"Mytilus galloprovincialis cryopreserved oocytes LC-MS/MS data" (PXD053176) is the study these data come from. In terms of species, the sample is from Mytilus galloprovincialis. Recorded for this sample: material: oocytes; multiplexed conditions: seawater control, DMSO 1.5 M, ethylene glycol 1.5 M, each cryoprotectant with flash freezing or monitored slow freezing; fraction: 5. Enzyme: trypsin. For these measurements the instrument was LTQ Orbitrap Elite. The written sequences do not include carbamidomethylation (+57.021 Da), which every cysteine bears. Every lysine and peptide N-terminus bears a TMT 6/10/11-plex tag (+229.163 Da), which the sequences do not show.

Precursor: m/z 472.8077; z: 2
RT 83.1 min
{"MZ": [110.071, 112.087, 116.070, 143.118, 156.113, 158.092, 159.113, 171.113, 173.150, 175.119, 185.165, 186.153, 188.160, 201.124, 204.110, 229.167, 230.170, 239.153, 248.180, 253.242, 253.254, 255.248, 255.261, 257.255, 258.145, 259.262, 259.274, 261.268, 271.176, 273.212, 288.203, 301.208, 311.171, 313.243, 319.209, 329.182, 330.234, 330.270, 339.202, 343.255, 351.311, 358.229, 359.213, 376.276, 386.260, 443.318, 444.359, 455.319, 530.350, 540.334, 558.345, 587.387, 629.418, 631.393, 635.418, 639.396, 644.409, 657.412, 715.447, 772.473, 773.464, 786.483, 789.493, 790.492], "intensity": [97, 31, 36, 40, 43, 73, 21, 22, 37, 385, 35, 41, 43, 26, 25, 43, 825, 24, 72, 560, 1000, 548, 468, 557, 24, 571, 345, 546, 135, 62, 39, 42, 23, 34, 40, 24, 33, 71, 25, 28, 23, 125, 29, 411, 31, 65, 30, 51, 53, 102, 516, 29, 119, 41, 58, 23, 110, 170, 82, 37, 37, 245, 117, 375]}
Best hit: AGISVIR
Est. probability: 0.95
Modifications: only the fixed ones
Elemental formula: C39[13C]4H78N11[15N]O11
Calculated monoisotopic mass: 943.6018 Da
Backbone bonds with an ion: 5 of 6
Source protein: T-complex protein 1 subunit gamma (MGAL_10B045518, A0A8B6E7D7)
Location: 297-303
Fragment matches: 230.17 whole tag | 558.35 b4 | 175.12 y1 | 657.41 b5 | 271.18 y2-17 | 358.23 b2 | 629.42 a5 | 644.41 y6 | 540.33 b4-18 | 158.09 y1-17 | 443.32 a3 | 273.21 a1 | 530.35 a4 | 301.21 b1 | 288.20 y2 | 330.23 a2 | 112.09 Imm-R-17 | 587.39 y5